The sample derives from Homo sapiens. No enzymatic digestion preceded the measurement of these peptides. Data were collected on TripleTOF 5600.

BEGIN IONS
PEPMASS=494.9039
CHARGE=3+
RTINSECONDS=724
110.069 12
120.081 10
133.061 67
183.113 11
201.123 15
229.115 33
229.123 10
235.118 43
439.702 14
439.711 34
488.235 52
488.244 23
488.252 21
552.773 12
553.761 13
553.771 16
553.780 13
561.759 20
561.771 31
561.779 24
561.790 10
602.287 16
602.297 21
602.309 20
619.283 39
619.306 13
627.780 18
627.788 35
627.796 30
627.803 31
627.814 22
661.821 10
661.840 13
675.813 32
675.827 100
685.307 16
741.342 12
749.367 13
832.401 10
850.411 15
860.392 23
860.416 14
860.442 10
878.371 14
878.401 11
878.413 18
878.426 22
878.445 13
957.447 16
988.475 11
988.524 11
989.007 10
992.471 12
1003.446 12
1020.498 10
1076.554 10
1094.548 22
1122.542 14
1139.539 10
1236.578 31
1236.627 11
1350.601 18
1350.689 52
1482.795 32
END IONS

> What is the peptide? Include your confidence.
IDPHTQREEPFN, very strong, 99%

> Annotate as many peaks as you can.
110.069 H immonium, 120.081 F immonium, 133.061 y1, 201.123 a2, 229.115 b2, 553.761 b9^2+, 602.287 b10^2+, 619.283 y10-NH3^2+, 627.796 y10^2+, 675.827 b11^2+, 685.307 y11^2+, 749.367 PHTQRE internal, 1003.446 y8-NH3, 1020.498 y8, 1139.539 y9-H2O, 1236.578 y10-H2O, 1350.601 b11

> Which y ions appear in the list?
y1, y8, y10 and y11.